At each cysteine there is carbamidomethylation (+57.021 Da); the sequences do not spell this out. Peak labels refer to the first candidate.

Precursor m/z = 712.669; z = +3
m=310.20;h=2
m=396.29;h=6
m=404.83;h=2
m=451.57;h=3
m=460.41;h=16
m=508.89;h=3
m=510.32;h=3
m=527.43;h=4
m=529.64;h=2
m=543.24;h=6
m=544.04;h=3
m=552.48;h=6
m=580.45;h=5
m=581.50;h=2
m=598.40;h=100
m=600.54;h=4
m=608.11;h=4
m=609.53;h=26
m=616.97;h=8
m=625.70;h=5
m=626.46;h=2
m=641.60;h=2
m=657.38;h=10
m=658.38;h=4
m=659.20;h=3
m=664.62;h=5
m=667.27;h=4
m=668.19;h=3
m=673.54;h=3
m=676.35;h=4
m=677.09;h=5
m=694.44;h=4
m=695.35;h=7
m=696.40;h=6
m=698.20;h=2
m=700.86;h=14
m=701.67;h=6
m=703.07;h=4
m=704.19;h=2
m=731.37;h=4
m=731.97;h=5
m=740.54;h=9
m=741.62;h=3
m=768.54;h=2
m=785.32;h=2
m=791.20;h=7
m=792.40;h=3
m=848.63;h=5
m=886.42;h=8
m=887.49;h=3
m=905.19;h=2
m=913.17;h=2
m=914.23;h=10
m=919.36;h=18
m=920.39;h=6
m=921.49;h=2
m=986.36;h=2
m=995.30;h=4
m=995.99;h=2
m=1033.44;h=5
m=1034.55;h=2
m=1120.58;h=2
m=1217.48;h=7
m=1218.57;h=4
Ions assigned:
- 460.41: b8 2+
- 609.53: y10 2+
- 616.97: b11-H2O 2+
- 625.70: b11 2+
- 657.38: y5
- 658.38: y5 M+1
- 740.54: b13 2+
- 785.32: y6
- 791.20: b7
- 792.40: b7 M+1
- 886.42: y7
- 887.49: y7 M+1
- 919.36: b8
- 920.39: b8 M+1
- 1033.44: y8
- 1034.55: y8 M+1
- 1120.58: y9
- 1217.48: y10
- 1218.57: y10 M+1
Call: HGHNETDQPSFTQPLMYK[Label:13C(6)], probability 0.90
Modified residues: a heavy SILAC label on K18 | Molecular formula: C87[13C]6H136N26O30S | Monoisotopic mass: 2134.9838 Da | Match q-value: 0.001 | Source protein: 2-oxoglutarate dehydrogenase, mitochondrial (KGD1, P20967) | Residues the ladder does not order: H1-D7, P14-K18

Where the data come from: The sample is from Saccharomyces cerevisiae. Sample details: run type: fraction series; material: mother cells; time: one synchronized cell cycle from virgin G1 cells; fraction: 11. Proteolytic enzyme: trypsin. The mass spectrometer was LTQ Orbitrap. The fragment scans are low resolution (about ±0.5 m/z).